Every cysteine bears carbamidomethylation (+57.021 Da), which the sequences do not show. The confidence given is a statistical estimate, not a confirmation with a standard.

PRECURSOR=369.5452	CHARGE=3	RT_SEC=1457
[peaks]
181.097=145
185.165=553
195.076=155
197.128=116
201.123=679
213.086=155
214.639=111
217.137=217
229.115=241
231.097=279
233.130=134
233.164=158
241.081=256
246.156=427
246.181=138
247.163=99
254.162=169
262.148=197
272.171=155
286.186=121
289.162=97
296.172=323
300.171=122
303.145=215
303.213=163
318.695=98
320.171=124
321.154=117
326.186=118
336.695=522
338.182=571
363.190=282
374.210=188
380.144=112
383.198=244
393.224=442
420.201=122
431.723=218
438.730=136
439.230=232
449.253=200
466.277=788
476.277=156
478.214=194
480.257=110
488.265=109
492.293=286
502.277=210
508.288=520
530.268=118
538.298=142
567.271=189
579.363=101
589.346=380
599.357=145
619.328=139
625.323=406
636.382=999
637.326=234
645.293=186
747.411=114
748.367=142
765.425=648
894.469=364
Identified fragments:
y2 +RK	303.213
y3 +Y	466.277
y4 +I	579.363
y5 +G	636.382
y5++	318.695
y6 +E	765.425
y7 +E	894.469
y2-NH3	286.186
y3-NH3	449.253
y6-H2O	747.411
y6-H2O++	374.210
y7-H2O++	438.730
y8-H2O++	488.265
a2	185.165
Ranked matches: {"LVEEGIYRK": "confident, 99%"}
Modified residues: none; Chemical formula: C50H83N13O15; Monoisotopic mass: 1105.6132 Da; Intensity explained: 29%; Cleavages seen: 6 of 8

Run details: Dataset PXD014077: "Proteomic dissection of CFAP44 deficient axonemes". Species sampled: Leishmania mexicana MHOM/GT/2001/U1103. Sample details: strain: MHOM/GT/2001/U1103 Cas9 T7; material: flagellar skeletons (axonemes) of promastigotes; genotype: parental (Cas9 T7); extract: detergent- and salt-insoluble flagellar skeleton fraction. Enzymatic digestion was performed using trypsin. MS instrument: Q Exactive | fragmentation: HCD.